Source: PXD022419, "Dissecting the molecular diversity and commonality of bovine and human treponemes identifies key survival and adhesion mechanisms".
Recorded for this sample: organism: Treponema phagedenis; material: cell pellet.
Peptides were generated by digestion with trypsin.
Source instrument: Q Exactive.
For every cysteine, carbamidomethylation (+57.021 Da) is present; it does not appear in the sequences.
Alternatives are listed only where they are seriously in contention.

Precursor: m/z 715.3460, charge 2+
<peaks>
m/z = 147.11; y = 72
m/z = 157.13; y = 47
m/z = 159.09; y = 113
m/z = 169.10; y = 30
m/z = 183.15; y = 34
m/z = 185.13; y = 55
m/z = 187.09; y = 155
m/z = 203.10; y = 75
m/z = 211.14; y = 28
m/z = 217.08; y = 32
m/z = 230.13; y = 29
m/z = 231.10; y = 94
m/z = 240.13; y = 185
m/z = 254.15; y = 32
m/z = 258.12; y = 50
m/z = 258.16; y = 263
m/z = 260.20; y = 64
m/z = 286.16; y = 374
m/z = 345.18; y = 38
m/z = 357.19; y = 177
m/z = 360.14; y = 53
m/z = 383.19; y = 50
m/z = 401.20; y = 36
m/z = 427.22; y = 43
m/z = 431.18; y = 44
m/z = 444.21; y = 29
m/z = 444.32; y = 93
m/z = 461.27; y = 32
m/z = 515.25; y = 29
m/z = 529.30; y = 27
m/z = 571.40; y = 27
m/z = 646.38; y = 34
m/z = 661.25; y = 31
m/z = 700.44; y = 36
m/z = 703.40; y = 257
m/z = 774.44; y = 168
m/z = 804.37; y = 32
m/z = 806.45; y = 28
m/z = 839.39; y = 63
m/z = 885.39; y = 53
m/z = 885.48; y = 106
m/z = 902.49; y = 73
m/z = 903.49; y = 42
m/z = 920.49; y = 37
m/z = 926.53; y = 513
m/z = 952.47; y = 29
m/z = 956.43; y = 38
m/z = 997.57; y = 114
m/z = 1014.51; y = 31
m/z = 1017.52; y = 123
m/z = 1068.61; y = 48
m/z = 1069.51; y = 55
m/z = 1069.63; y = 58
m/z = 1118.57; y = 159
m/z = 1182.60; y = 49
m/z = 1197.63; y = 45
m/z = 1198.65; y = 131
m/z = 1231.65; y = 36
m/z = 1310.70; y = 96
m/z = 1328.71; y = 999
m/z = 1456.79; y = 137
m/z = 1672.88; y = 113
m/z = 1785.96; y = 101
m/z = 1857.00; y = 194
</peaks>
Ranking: {"MSGSFNTMLSNIK": "probable, 90%"}
Mods: none; Elemental formula: C60H100N16O20S2; Monoisotopic mass: 1428.6741 Da; Explained intensity: 4%; Backbone bonds with an ion: 5 of 12; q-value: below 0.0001; Source protein: HAMP domain protein (FUT82_15915, A0A0B7H273); Location: 46-58; Stretches of unproven order: M1-F5, T7-L9, S10-N11
Annotated peaks: 147.11 (y1), 260.20 (y2), 920.49 (y8), 461.27 (y4), 806.45 (y7)
Probably co-isolated: VWALSEKPLTDQAGSDALIK, charge 3, m/z 714.72; its peaks: 286.16 (b2), 357.19 (b3), 444.32 (y4), 646.38 (y6), 703.40 (y7), 774.44 (y8), 902.49 (y9), 1017.52 (y10), 1118.57 (y11), 1231.65 (y12), 1328.71 (y13), 1672.88 (y16), 1785.96 (y17), 1857.00 (y18)